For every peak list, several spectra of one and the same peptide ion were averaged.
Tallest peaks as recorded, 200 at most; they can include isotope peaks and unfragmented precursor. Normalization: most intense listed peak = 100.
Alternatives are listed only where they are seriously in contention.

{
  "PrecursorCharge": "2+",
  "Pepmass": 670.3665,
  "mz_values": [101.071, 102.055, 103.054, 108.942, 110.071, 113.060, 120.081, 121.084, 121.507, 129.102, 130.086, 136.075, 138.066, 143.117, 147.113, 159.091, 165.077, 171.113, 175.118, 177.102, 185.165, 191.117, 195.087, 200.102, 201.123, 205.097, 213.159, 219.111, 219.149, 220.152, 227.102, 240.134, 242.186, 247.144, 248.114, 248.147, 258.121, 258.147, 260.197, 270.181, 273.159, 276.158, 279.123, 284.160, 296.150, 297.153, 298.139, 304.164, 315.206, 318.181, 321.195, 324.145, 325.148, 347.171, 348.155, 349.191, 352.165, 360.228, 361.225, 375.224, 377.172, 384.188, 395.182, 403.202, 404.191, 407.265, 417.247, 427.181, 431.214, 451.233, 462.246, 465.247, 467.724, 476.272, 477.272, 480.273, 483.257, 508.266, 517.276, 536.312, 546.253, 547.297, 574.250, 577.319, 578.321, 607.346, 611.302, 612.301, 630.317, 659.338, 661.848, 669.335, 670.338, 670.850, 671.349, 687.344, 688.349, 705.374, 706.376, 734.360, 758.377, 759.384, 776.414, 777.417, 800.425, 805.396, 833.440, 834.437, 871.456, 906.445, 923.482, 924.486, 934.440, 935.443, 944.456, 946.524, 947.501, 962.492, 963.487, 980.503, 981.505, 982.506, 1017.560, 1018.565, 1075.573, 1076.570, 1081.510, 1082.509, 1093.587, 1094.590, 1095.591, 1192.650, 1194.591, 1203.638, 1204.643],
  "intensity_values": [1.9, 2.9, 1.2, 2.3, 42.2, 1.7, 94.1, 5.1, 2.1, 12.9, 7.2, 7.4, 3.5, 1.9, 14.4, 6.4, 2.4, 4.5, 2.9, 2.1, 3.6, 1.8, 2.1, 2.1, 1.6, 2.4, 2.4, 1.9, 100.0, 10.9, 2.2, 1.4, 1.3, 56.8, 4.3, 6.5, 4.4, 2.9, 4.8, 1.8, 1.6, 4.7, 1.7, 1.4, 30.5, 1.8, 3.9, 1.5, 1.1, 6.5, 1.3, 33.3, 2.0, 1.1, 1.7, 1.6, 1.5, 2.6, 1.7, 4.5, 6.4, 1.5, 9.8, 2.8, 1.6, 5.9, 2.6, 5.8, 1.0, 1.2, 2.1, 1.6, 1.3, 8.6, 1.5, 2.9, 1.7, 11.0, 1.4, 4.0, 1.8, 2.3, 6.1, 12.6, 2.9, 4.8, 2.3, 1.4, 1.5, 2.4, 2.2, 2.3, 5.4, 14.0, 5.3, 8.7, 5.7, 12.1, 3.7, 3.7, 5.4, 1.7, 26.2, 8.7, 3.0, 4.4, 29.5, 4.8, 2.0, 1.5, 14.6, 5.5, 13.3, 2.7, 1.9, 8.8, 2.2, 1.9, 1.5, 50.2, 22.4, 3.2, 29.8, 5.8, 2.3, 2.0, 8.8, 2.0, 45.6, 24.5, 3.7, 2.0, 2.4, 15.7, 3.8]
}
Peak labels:
  147.113 y1
  276.158 y2
  375.224 y3
  476.272 y4
  577.319 y5
  705.374 y6
  776.414 y7
  923.482 y8
  462.246 y8 2+
  980.503 y9
  1093.587 y10
  547.297 y10 2+
  1192.650 y11
  247.144 b2
  360.228 b3
  417.247 b4
  129.102 y1-H2O
  130.086 y1-NH3
  258.147 y2-H2O
  962.492 y9-H2O
  1075.573 y10-H2O
  947.501 b9-H2O
  219.149 a2
  661.848 precursor-NH3 2+
  143.117 int. LG-CO
  171.113 int. LG
  177.102 int. GF-CO
  185.165 int. VL-CO
  191.117 int. FA-CO
  200.102 int. AQ
  201.123 int. TV
  205.097 int. GF
  213.159 int. VL
  219.111 int. FA
  270.181 int. VLG
  318.181 int. LGF
  347.171 int. FAQ
  404.191 int. GFAQ
  431.214 int. S(me)TVE
  101.071 Q immonium
  102.055 E immonium
  120.081 F immonium
  121.084 F immonium M+1
  220.152 a2 M+1
  248.147 b2 M+1
  477.272 y4 M+1
  578.321 y5 M+1
  706.376 y6 M+1
  777.417 y7 M+1
  924.486 y8 M+1
  963.487 y9-H2O M+1
  981.505 y9 M+1
  982.506 y9 M+2
  1076.570 y10-H2O M+1
  1094.590 y10 M+1
  1095.591 y10 M+2
Best match: FVLGFAQS(me)TVEK (99%)
Monoisotopic mass: 1338.7184 Da | Explained intensity: 58% | Cleavages seen: 11 of 11 | Protein: Glycerol dehydrogenase (gldA, P0A9S5) | Position in protein: 39-50 | Taxon: Escherichia coli | Order not fixed by the main ion series: none

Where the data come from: The sample derives from Escherichia coli. Frag. method: HCD.